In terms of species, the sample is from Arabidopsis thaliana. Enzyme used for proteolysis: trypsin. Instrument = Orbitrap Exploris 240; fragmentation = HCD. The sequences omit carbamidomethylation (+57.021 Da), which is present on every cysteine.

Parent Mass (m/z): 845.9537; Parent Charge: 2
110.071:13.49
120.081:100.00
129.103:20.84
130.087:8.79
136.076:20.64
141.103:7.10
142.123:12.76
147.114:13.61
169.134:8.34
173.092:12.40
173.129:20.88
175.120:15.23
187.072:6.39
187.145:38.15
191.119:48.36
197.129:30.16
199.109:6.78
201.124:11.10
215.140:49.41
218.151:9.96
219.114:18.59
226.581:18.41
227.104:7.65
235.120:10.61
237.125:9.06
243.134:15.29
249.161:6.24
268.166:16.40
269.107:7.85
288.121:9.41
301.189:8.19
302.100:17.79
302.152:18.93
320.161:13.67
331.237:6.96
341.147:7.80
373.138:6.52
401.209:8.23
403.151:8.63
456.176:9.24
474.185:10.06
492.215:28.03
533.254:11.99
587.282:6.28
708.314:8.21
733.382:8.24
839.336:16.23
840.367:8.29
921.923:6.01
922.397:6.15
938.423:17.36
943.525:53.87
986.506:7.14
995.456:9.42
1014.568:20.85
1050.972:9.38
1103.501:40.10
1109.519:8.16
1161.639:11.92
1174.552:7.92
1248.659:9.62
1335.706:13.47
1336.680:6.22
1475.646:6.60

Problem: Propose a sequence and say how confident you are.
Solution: EILSSFAPLGEATISR (0.99)

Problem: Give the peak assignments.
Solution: y1 175.120, y7 733.382, y9 943.525, y10 1014.568, y11 1161.639, y12 1248.659, y13 1335.706, b2 243.134, a2 215.140, int. PLG 268.166, immonium F 120.081

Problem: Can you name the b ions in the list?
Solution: b2.

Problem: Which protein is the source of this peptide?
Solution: Transcription regulator (NOT1, F4HVV6), residues 306 to 321 (not unique: other genes encoding it, 4).